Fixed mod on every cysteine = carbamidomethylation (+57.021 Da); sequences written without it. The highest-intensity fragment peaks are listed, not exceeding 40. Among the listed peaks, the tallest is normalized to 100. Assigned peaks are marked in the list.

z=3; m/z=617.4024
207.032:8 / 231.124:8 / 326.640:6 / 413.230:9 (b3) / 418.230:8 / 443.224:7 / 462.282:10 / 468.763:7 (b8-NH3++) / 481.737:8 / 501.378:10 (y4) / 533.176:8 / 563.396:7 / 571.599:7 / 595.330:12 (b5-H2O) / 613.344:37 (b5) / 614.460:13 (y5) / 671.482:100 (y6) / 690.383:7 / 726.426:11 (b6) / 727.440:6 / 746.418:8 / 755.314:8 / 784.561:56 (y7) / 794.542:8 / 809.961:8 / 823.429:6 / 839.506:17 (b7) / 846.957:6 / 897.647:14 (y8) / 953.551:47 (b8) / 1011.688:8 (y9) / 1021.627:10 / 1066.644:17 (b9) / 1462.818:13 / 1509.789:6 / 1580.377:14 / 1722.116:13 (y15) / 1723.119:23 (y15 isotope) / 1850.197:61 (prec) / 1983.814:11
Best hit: KHFSIILNLLGILLKK
Match confidence: secure, 99%
Modifications: none | Mass error: -3.4 ppm | Explained intensity: 71% | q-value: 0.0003 | Protein's organism: Mus musculus | Observed mass: 1849.185 Da | Order not fixed by the main ion series: H2-F3, S4-I5, L13-K16

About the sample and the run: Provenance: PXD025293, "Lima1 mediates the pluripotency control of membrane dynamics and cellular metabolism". The sample was prepared from Mus musculus. Conditions of this sample: treatment: proximity-dependent biotinylation of Lima1 interactors; extract: anti-biotin antibody enrichment of biotinylated peptides. Digested with trypsin. The instrument used was timsTOF Pro. Fragment m/z values are singly charged equivalents where a charge could be assigned, and as recorded otherwise.